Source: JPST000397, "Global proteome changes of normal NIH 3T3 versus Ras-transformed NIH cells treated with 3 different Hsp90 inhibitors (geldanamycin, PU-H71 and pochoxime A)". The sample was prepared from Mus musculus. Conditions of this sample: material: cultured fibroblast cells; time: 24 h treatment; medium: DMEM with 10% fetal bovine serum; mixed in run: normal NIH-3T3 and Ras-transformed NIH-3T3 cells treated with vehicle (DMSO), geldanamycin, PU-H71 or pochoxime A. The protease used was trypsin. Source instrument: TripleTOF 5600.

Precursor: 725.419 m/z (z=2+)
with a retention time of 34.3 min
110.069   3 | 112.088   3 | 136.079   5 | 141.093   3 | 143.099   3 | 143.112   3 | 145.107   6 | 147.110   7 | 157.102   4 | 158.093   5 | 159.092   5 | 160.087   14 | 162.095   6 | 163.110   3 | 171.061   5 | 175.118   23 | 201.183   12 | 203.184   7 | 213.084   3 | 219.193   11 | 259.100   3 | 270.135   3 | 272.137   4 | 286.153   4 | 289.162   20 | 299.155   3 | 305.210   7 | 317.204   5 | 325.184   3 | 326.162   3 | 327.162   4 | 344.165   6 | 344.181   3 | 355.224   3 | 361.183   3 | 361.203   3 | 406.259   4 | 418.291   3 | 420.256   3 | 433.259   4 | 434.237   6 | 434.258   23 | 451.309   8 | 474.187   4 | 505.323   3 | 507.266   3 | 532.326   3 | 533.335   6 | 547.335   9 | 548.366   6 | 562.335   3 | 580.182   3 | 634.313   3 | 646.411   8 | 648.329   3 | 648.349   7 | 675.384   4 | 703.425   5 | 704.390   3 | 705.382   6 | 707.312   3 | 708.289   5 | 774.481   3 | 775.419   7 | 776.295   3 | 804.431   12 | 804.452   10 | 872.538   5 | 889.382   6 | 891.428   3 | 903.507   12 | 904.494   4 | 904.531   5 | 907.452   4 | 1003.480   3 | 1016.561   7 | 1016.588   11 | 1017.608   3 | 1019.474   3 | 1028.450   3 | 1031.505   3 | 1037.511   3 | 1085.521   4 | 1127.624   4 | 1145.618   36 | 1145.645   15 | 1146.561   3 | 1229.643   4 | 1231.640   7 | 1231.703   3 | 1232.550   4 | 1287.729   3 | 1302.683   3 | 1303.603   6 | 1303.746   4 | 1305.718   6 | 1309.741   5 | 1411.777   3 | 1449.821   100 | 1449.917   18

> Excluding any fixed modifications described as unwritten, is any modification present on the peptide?
Yes. To be listed: an iTRAQ 8-plex tag on the N-terminus.

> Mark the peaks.
175.118 is y(1) +R, 361.203 is y(2) +W, 648.349 is y(5) +STV, 804.431 is y(7) +GV, 903.507 is y(8) +V, 1016.588 is y(9) +I, 434.258 is b(1) +(+304.21)-E, 547.335 is b(2) +I, 646.411 is b(3) +V, 703.425 is b(4) +G, 158.093 is y(1)-NH3, 406.259 is a(1), 112.088 is imm(R-NH3), 159.092 is imm(W)

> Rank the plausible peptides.
(+304.21)-EIVGVSTVWR [almost certain]

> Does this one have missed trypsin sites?
No.